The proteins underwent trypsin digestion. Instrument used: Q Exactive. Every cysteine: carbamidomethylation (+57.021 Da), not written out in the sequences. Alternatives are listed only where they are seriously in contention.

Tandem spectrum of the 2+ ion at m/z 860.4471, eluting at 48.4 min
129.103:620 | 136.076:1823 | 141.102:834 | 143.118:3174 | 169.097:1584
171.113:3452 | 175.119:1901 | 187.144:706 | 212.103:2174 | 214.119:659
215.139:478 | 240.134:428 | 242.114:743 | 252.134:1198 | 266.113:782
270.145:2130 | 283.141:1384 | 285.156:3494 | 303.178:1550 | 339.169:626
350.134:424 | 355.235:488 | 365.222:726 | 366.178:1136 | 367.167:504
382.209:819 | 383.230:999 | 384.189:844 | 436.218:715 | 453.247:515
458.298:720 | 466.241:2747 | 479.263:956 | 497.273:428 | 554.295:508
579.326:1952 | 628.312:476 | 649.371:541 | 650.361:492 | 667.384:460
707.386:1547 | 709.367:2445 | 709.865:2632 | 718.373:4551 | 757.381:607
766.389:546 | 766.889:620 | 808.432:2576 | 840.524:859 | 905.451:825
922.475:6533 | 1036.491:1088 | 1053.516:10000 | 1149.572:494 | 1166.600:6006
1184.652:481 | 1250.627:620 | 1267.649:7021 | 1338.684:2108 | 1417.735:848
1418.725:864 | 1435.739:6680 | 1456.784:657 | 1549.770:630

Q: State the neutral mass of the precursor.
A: Applying (m/z − 1.00728) × 2 yields 1718.880 Da.

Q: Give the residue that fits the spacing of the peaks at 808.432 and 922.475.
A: Spacing 114.043 -> asparagine (N), residue mass 114.043.

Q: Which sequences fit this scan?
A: AVNPATLMNTQLYQR
Certainty: 0.99
Alternatives: none in contention

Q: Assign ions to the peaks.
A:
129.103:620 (unassigned) | 136.076:1823 (Imm-Y) | 141.102:834 (int. PA-CO) | 143.118:3174 (a2) | 169.097:1584 (int. PA)
171.113:3452 (b2) | 175.119:1901 (y1) | 187.144:706 (int. TL-CO) | 212.103:2174 (int. NP) | 214.119:659 (int. VN)
215.139:478 (int. TL) | 240.134:428 (unassigned) | 242.114:743 (unassigned) | 252.134:1198 (int. PAT-H2O) | 266.113:782 (unassigned)
270.145:2130 (int. PAT) | 283.141:1384 (int. NPA) | 285.156:3494 (b3) | 303.178:1550 (y2) | 339.169:626 (unassigned)
350.134:424 (unassigned) | 355.235:488 (unassigned) | 365.222:726 (unassigned) | 366.178:1136 (unassigned) | 367.167:504 (unassigned)
382.209:819 (b4) | 383.230:999 (int. PATL) | 384.189:844 (int. NPAT) | 436.218:715 (b5-NH3) | 453.247:515 (b5)
458.298:720 (unassigned) | 466.241:2747 (y3) | 479.263:956 (unassigned) | 497.273:428 (unassigned) | 554.295:508 (b6)
579.326:1952 (y4) | 628.312:476 (int. PATLMN) | 649.371:541 (b7-H2O) | 650.361:492 (unassigned) | 667.384:460 (b7)
707.386:1547 (y5) | 709.367:2445 (y12-H2O²⁺) | 709.865:2632 (y12-NH3²⁺) | 718.373:4551 (y12²⁺) | 757.381:607 (unassigned)
766.389:546 (y13-H2O²⁺) | 766.889:620 (y13-H2O²⁺ iso1) | 808.432:2576 (y6) | 840.524:859 (unassigned) | 905.451:825 (y7-NH3)
922.475:6533 (y7) | 1036.491:1088 (y8-NH3) | 1053.516:10000 (y8) | 1149.572:494 (y9-NH3) | 1166.600:6006 (y9)
1184.652:481 (unassigned) | 1250.627:620 (y10-NH3) | 1267.649:7021 (y10) | 1338.684:2108 (y11) | 1417.735:848 (unassigned)
1418.725:864 (unassigned) | 1435.739:6680 (y12) | 1456.784:657 (unassigned) | 1549.770:630 (y13)

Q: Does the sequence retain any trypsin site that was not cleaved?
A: Zero missed sites.